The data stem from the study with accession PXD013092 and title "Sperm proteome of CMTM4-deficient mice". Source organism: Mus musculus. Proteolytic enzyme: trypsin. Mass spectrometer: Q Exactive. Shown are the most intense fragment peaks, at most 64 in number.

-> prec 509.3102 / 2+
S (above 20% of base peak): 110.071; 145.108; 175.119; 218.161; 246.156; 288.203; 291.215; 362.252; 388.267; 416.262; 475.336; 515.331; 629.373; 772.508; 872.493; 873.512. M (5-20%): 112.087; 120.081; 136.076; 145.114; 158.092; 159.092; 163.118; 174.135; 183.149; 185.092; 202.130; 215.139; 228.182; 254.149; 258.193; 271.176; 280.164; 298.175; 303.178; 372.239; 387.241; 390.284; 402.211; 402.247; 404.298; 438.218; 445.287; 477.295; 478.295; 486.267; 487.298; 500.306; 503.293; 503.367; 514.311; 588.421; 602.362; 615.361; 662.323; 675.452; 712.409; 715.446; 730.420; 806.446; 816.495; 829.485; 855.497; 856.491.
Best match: (+144.10)-GTLVNTLR (prob. 99%)
Error: -4.1 ppm | Cleavages seen: 7 of 7 | Organism: Mus musculus | Observed mass: 1016.606 Da | Residues the ladder does not order: none
Ions assigned: Imm-R-NH3 at 112.087 | tag ion at 145.108 | y1-NH3 at 158.092 | a1 at 174.135 | y1 at 175.119 | b1 at 202.130 | y2-NH3 at 271.176 | y2 at 288.203 | b2 at 303.178 | a3 at 388.267 | b3 at 416.262 | y4-NH3 at 486.267 | p-H2O²⁺ at 500.306 | y4 at 503.293 | b4 at 515.331 | y5 at 602.362 | b5 at 629.373 | b6-H2O at 712.409 | y6 at 715.446 | b6 at 730.420 | y7 at 816.495